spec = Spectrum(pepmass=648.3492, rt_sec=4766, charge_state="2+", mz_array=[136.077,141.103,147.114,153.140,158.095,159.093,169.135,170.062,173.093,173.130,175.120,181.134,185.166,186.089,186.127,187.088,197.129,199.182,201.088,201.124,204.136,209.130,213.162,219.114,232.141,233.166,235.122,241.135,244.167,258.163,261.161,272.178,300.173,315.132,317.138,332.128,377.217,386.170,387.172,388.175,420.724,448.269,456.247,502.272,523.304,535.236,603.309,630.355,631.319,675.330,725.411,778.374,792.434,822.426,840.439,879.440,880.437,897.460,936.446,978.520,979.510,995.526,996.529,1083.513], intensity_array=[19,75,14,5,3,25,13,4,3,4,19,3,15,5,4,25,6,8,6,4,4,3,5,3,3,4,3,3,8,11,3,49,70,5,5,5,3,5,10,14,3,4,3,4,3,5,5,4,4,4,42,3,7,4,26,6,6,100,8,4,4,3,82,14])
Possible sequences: {"LWVGNGEH(ox)IVR": "very low, 35%", "something else": "medium, 65%"}
Precursor neutral mass: 1294.684 Da
Ion assignments: 175.12 (y1), 840.44 (y7), 420.72 (y7²⁺), 897.46 (y8), 996.53 (y9), 300.17 (b2), 158.10 (y1-NH3), 523.30 (y4-NH3), 822.43 (y7-H2O), 880.44 (y8-NH3), 978.52 (y9-H2O), 979.51 (y9-NH3), 272.18 (a2), 185.17 (internal IV-CO), 213.16 (internal IV), 159.09 (imm. W)

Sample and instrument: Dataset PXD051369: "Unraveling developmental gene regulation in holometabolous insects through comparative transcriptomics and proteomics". Species sampled: Bombyx mori. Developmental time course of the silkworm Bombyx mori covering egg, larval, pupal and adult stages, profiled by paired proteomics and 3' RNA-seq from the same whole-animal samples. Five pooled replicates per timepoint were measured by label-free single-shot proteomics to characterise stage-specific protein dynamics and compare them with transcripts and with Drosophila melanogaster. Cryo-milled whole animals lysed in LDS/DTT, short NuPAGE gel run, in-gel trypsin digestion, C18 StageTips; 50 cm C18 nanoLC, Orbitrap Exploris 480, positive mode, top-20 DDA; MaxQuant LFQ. Sample details: material: whole animal; time: egg, freshly laid (white); stage: egg. Protease: trypsin. The instrument was Orbitrap Exploris 480, and the fragmentation method was HCD.